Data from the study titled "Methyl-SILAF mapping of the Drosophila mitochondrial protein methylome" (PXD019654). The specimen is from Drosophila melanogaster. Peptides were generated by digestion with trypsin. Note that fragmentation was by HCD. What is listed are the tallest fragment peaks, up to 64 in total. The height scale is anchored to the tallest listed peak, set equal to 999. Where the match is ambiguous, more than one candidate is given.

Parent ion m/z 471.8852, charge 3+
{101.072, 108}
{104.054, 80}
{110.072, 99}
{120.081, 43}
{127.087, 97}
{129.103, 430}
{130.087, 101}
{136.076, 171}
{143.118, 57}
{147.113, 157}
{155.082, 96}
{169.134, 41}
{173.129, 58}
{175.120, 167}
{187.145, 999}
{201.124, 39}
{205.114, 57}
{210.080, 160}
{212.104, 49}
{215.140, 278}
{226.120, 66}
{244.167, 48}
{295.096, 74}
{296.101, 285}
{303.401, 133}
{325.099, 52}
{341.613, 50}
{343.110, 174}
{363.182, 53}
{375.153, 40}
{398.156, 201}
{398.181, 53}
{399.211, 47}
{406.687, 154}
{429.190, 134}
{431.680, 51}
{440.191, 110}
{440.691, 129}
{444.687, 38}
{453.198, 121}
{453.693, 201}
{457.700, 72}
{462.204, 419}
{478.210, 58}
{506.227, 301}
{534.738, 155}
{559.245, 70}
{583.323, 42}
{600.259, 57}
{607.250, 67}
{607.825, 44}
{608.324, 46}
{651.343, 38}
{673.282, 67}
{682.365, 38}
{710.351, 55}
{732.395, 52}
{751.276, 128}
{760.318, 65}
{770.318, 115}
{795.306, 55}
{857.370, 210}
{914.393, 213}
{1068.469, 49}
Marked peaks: 175.12 y1; 399.21 y3; 559.25 y4; 673.28 y5; 760.32 y6; 857.37 y7; 429.19 y7^2; 914.39 y8; 457.70 y8^2; 506.23 y9^2; 1068.47 y10; 534.74 y10^2; 600.26 y11^2; 215.14 b2; 187.15 a2; 212.10 internal GPG; 104.05 imm(M); 110.07 imm(H)
Candidate: TLMGPGPSNC[+57.0215]SHR 0.99
PTMs: carbamidomethylation on C10
Formula: C56H92N20O19S2
Cleavages seen: 10 of 12
Source protein: Alanine--glyoxylate aminotransferase (Agxt, Q9W3Z3)
Position in protein: 19-31
Species: Drosophila melanogaster
Precursor neutral mass: 1412.634 Da
Order taken from the database: T1-L2, S11-H12